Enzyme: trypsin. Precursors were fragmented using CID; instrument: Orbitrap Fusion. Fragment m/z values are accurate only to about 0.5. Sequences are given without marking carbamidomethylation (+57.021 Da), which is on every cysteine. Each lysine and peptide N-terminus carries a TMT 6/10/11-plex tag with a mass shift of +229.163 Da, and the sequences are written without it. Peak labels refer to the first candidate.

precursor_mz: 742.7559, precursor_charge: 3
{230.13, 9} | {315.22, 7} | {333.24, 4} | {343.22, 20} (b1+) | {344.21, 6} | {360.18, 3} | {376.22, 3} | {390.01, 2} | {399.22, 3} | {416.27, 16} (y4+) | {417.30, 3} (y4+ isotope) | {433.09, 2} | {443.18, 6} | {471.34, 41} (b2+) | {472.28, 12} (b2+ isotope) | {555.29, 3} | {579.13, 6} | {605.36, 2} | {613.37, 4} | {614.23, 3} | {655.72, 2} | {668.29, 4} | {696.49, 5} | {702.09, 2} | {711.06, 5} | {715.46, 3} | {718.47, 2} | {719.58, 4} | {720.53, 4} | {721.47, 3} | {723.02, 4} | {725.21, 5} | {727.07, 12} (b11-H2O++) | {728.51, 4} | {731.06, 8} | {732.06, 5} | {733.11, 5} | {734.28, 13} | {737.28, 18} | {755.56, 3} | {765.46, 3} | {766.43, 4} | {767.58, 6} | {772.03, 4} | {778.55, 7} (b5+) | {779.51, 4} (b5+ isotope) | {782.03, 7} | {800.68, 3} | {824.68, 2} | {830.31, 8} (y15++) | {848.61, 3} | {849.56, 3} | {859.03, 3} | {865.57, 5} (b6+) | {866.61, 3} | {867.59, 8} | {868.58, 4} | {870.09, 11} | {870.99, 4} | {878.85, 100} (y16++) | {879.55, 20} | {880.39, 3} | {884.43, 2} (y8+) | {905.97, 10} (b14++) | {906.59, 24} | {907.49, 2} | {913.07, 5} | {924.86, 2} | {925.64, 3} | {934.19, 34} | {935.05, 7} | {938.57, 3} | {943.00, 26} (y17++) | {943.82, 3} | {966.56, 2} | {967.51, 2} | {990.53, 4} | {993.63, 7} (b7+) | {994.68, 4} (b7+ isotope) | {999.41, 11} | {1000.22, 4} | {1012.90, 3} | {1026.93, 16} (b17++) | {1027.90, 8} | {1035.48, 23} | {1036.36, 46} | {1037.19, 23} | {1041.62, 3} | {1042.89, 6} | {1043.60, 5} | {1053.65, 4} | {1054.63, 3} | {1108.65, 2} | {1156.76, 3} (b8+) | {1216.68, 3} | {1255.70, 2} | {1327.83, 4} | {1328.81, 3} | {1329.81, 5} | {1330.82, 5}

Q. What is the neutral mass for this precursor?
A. In daltons, 2225.246, from (m/z − 1.00728) × 3.

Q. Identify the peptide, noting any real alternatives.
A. LQPPLSQYSVQALRPGSR
Match confidence: 0.99
Lower-ranked matches: none close

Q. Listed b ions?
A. b1, b2, b5, b6, b7, b8, b14 and b17.

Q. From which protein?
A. Tenascin-R (TNR, Q92752), residues 552 to 569.